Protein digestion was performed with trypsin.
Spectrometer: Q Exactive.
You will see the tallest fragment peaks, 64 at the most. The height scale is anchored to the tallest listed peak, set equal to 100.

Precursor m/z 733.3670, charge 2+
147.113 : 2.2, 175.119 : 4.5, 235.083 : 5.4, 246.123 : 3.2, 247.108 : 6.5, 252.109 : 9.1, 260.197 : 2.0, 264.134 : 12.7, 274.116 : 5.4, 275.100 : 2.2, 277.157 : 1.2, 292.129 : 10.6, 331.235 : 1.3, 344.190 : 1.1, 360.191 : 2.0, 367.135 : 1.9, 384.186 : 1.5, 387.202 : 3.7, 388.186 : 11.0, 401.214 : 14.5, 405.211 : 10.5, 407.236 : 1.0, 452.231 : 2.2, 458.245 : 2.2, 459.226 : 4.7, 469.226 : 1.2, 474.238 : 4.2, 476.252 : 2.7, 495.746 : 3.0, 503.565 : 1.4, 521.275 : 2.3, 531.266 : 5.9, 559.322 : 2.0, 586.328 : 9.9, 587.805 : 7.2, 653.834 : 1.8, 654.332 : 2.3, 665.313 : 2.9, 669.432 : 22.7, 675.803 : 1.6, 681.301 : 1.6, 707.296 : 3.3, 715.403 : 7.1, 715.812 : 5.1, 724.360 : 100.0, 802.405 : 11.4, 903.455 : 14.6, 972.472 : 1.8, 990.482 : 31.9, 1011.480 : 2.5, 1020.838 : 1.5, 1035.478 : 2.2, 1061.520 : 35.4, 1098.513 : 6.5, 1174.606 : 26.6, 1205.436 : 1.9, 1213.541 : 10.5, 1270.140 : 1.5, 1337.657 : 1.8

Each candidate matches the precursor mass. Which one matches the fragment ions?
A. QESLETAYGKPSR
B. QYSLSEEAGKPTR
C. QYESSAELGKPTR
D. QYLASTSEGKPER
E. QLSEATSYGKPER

QYLASTSEGKPER, option D. Tally of matched b and y ions: 2 for A, 5 for B, 5 for C, 16 for D and 4 for E.

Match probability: 99%
Interpreted peaks: precursor-H2O++ 724.360 | y10 1061.520 | y9 990.482 | y11 1174.606 | y8 903.455 | y3 401.214 | a2 264.134 | y7 802.405 | b3-NH3 388.186 | b2 292.129 | b3 405.211 | y5 586.328 | y11++ 587.805 | y10++ 531.266 | b2-H2O 274.116 | b4-NH3 459.226 | y1 175.119 | b3-H2O 387.202 | y9++ 495.746 | b4 476.252 | b2-NH3 275.100 | y8++ 452.231 | b4-H2O 458.245 | y9-H2O 972.472 | y12 1337.657 | y3-NH3 384.186 | int YL 277.157